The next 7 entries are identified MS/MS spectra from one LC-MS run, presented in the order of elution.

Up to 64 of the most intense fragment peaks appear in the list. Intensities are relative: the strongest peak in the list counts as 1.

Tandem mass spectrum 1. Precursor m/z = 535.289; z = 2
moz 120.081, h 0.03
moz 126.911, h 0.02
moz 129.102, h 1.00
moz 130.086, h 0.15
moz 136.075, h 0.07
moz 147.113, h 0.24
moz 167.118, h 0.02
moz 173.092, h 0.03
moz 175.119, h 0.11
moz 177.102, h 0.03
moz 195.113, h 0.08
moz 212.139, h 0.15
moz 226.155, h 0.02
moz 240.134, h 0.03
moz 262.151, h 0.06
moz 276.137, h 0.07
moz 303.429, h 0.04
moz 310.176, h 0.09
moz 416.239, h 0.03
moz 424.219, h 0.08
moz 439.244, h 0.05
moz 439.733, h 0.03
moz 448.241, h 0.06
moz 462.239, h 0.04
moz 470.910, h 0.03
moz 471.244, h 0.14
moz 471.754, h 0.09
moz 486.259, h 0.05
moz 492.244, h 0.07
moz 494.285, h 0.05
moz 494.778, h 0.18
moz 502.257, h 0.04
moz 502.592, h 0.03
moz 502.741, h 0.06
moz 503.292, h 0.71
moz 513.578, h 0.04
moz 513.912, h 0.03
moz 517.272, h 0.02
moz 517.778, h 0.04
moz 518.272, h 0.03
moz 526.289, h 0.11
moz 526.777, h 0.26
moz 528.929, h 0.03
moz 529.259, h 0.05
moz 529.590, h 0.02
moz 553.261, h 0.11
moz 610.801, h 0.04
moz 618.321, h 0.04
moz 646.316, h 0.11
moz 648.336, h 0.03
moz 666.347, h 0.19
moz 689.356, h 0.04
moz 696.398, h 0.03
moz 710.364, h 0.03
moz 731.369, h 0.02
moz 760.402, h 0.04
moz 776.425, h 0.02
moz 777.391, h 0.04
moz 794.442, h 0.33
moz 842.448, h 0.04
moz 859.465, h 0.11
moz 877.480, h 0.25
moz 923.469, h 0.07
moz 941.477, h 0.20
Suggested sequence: KM[+15.9949]KIENYK (confidence 99%)
Measured neutral mass: 1068.563 Da
Interpreted peaks: y1-H2O at 129.102, y1-NH3 at 130.086, imm Y at 136.075, y1 at 147.113, b2-CH4SO at 212.139, b2 at 276.137, y2 at 310.176, y3 at 424.219, y7-CH4SO²⁺ at 439.244, b7²⁺ at 462.239, y7²⁺ at 471.244, p-CH4SO²⁺ at 503.292, p-H2O²⁺ at 526.289, p-NH3²⁺ at 526.777, y4 at 553.261, y5-H2O at 648.336, y5 at 666.347, b6 at 760.402, y6-H2O at 776.425, y6 at 794.442, b7-CH4SO at 859.465, y7-CH4SO at 877.480, b7 at 923.469, y7 at 941.477

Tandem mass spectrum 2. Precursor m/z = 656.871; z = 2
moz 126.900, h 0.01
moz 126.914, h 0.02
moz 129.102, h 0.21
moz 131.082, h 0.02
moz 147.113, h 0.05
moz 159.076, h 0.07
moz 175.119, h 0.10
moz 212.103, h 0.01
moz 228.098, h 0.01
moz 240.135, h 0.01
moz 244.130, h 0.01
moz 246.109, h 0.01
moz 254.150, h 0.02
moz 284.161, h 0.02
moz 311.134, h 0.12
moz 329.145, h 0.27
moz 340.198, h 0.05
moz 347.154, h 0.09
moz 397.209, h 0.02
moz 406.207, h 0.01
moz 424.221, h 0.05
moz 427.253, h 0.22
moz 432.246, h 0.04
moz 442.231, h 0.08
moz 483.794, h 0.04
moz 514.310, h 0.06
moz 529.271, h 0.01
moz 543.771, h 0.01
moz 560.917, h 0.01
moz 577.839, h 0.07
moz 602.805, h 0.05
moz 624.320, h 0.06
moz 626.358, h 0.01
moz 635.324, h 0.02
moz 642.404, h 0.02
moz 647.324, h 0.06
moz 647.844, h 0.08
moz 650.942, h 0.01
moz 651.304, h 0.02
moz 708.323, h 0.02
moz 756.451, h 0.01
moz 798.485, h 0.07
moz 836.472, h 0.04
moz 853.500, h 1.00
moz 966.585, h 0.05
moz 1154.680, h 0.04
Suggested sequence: SASTIPNKPNKR (confidence 99%)
Measured neutral mass: 1311.727 Da
Interpreted peaks: a2 at 131.082, b2 at 159.076, y1 at 175.119, int. PN at 212.103, b3-H2O at 228.098, b3 at 246.109, b4-H2O at 329.145, int. PNK at 340.198, b4 at 347.154, y7²⁺ at 427.253, b5-H2O at 442.231, y8²⁺ at 483.794, y4 at 514.310, y10²⁺ at 577.839, y5 at 642.404, y6 at 756.451, y7-NH3 at 836.472, y7 at 853.500, y8 at 966.585

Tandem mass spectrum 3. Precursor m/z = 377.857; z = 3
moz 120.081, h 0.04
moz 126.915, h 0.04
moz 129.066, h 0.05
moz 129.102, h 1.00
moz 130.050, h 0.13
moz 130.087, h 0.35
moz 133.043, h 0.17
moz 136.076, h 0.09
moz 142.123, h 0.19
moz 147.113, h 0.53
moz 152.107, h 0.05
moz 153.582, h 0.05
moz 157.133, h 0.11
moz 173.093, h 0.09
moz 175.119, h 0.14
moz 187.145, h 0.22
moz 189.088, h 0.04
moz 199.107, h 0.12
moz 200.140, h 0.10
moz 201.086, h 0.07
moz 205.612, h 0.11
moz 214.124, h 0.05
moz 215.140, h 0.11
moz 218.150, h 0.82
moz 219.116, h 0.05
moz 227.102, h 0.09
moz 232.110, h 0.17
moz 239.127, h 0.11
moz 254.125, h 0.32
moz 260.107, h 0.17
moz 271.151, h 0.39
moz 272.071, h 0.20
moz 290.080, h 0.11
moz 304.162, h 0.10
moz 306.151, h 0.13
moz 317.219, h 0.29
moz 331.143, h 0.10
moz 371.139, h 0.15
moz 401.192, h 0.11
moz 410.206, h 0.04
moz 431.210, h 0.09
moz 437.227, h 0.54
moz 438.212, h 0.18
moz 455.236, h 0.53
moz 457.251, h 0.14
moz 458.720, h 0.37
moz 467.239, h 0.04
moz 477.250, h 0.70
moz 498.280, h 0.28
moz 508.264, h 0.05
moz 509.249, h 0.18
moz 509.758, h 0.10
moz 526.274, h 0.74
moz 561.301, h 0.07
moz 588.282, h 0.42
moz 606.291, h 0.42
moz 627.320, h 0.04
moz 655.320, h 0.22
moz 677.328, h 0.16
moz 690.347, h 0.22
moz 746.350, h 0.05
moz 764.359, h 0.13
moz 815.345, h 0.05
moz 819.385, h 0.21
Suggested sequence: NRPSAEC[+57.0215]VAK (confidence 99%)
Measured neutral mass: 1130.549 Da
Interpreted peaks: y1-H2O at 129.102, y1-NH3 at 130.087, imm C(cam) at 133.043, y1 at 147.113, int. AE-CO at 173.093, y2-H2O at 200.140, int. AE at 201.086, y2 at 218.150, b4-H2O²⁺ at 219.116, int. C[+57.0215]V-CO at 232.110, y4²⁺ at 239.127, b2-NH3 at 254.125, int. C[+57.0215]V at 260.107, b2 at 271.151, int. EC[+57.0215]-H2O at 272.071, int. EC[+57.0215] at 290.080, y3 at 317.219, int. C[+57.0215]VA at 331.143, y8²⁺ at 431.210, b4-H2O at 437.227, b4-NH3 at 438.212, b4 at 455.236, y4 at 477.250, a5 at 498.280, b5-H2O at 508.264, b5-NH3 at 509.249, b5 at 526.274, y5-H2O at 588.282, y5 at 606.291, a6 at 627.320, b6 at 655.320, y6 at 677.328, y7-H2O at 746.350, y7 at 764.359, b7 at 815.345

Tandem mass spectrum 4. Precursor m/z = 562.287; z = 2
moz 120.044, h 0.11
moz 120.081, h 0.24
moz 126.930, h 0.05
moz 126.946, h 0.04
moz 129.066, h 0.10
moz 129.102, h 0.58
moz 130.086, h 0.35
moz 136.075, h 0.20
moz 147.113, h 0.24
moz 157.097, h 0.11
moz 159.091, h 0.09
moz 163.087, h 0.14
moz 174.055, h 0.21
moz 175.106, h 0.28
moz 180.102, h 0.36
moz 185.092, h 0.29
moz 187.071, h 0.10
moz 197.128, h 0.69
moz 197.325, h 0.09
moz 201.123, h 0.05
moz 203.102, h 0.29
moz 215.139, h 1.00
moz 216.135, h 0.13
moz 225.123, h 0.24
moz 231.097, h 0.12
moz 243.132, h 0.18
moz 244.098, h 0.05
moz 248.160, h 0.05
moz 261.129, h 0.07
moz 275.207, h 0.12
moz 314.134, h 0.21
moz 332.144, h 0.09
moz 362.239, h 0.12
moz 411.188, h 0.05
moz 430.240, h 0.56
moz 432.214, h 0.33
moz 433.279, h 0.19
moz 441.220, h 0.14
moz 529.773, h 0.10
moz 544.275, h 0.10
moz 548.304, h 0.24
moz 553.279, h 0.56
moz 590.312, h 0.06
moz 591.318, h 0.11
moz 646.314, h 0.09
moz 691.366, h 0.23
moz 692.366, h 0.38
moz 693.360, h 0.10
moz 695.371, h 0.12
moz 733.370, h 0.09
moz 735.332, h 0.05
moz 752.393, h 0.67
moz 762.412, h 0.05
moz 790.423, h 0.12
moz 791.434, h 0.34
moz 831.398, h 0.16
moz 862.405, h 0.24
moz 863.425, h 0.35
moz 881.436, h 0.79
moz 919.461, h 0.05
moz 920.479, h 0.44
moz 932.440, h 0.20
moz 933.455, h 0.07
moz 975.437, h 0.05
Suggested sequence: EIEGFDASKK (confidence 99%)
Measured neutral mass: 1122.559 Da
Interpreted peaks: imm F at 120.081, y1-H2O at 129.102, y1-NH3 at 130.086, y1 at 147.113, int. EG at 187.071, a2 at 215.139, int. SK at 216.135, b2-H2O at 225.123, b2 at 243.132, y2 at 275.207, y3 at 362.239, b4-H2O at 411.188, y8-H2O²⁺ at 432.214, y4 at 433.279, y8²⁺ at 441.220, y5 at 548.304, p-H2O²⁺ at 553.279, y6 at 695.371, y7 at 752.393, y8-H2O at 863.425, y8 at 881.436

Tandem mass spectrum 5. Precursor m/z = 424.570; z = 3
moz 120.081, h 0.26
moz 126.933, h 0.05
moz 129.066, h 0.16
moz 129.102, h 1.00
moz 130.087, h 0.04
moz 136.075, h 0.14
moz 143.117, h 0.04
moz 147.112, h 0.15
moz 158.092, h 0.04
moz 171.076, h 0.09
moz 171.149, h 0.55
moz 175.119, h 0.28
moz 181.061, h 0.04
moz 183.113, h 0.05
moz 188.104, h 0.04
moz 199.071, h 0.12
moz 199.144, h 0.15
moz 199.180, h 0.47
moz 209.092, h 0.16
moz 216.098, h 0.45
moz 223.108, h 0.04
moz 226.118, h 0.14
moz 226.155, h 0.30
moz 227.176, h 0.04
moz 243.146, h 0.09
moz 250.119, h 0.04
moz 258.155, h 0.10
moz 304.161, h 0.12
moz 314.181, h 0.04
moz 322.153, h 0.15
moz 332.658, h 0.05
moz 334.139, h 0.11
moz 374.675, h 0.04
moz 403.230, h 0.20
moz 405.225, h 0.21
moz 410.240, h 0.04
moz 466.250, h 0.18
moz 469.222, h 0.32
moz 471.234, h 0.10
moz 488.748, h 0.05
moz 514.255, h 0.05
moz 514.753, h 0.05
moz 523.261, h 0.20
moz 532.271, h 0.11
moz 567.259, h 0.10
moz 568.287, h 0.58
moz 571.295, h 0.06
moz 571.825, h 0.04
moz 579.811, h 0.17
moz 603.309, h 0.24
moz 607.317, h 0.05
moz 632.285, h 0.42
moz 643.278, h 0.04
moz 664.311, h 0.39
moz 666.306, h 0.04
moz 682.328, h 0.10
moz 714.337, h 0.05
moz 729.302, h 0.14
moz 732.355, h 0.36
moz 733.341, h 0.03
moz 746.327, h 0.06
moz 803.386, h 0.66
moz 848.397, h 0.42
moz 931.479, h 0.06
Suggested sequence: LLNKAEAEVER (confidence 99%)
Measured neutral mass: 1270.688 Da
Interpreted peaks: y1-NH3 at 158.092, y1 at 175.119, a2 at 199.180, b4-H2O²⁺ at 226.155, b2 at 227.176, y2 at 304.161, int. NKA at 314.181, y3 at 403.230, y8²⁺ at 466.250, y4-H2O at 514.255, y9-NH3²⁺ at 514.753, y9²⁺ at 523.261, y4 at 532.271, y10-NH3²⁺ at 571.295, y10²⁺ at 579.811, y5 at 603.309, y6-H2O at 714.337, y6 at 732.355, y7 at 803.386, y8 at 931.479

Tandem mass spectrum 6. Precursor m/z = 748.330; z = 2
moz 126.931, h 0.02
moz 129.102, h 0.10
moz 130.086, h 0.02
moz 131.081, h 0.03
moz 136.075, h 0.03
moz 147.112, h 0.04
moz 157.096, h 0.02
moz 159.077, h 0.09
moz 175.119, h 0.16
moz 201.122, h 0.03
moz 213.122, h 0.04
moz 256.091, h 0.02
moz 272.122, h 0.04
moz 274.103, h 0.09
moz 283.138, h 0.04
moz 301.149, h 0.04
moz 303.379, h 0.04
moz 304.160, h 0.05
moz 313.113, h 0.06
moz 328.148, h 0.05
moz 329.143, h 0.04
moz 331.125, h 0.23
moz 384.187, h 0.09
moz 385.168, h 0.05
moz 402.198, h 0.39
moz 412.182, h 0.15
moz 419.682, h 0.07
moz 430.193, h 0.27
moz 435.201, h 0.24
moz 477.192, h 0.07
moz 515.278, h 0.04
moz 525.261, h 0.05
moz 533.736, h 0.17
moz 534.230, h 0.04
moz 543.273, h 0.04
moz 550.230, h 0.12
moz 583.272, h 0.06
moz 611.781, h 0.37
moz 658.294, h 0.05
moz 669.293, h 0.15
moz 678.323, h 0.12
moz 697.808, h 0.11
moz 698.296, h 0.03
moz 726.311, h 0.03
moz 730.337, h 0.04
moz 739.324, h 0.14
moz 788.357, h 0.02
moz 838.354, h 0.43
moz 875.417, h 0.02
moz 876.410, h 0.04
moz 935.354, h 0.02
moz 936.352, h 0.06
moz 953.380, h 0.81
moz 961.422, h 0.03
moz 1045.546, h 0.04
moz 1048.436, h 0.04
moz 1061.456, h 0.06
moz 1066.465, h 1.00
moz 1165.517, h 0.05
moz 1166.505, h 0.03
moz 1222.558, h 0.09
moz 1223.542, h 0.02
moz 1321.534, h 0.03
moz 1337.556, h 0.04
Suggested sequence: TGDGVIDC[+57.0215]KDMER (confidence 99%)
Measured neutral mass: 1494.645 Da
Interpreted peaks: int. GV-CO at 129.102, a2 at 131.081, int. GV at 157.096, b2 at 159.077, y1 at 175.119, b3-H2O at 256.091, int. DGV at 272.122, b3 at 274.103, y2 at 304.160, b4-H2O at 313.113, int. GDGV at 329.143, b4 at 331.125, a5 at 402.198, b5-H2O at 412.182, y6²⁺ at 419.682, b5 at 430.193, y3 at 435.201, y7²⁺ at 477.192, a6 at 515.278, b6-H2O at 525.261, y8²⁺ at 533.736, b6 at 543.273, y4 at 550.230, y9²⁺ at 583.272, y10²⁺ at 611.781, b7 at 658.294, y11²⁺ at 669.293, y5 at 678.323, y12²⁺ at 697.808, p-H2O²⁺ at 739.324, y6 at 838.354, y7-NH3 at 936.352, y7 at 953.380, b10 at 1061.456, y8 at 1066.465, y9 at 1165.517, y10 at 1222.558, b12 at 1321.534

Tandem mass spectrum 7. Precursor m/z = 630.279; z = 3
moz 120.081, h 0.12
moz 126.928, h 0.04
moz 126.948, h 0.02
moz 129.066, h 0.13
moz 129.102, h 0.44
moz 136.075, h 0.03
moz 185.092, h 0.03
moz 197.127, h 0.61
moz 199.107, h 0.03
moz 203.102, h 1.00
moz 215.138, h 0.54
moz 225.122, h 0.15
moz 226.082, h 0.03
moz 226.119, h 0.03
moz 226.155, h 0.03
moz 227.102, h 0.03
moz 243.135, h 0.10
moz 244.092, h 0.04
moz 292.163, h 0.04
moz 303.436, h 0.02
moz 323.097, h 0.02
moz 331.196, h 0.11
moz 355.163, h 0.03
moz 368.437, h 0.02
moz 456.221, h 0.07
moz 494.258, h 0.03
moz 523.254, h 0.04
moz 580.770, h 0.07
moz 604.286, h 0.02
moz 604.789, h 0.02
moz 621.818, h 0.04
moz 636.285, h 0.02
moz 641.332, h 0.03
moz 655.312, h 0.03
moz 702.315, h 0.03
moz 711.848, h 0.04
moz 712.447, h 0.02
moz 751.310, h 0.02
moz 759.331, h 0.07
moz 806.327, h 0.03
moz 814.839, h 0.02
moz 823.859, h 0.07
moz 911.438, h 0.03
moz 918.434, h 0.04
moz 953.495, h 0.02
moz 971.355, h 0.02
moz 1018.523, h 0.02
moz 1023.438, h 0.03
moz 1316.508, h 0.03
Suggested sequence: EIENNEDM[+15.9949]EKFYKPS (confidence 99%)
Measured neutral mass: 1887.815 Da
Interpreted peaks: imm F at 120.081, imm Y at 136.075, y2-H2O at 185.092, y2 at 203.102, a2 at 215.138, b2-H2O at 225.122, int. EN-H2O at 226.082, int. KP at 226.155, b2 at 243.135, int. EN at 244.092, int. YK at 292.163, y3 at 331.196, y4 at 494.258, y8²⁺ at 523.254, y9²⁺ at 580.770, y10-H2O²⁺ at 636.285, y5 at 641.332, y11²⁺ at 702.315, y12²⁺ at 759.331, y13-H2O²⁺ at 814.839, y13²⁺ at 823.859

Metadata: Proteins were proteolysed with trypsin. Frag. method: HCD.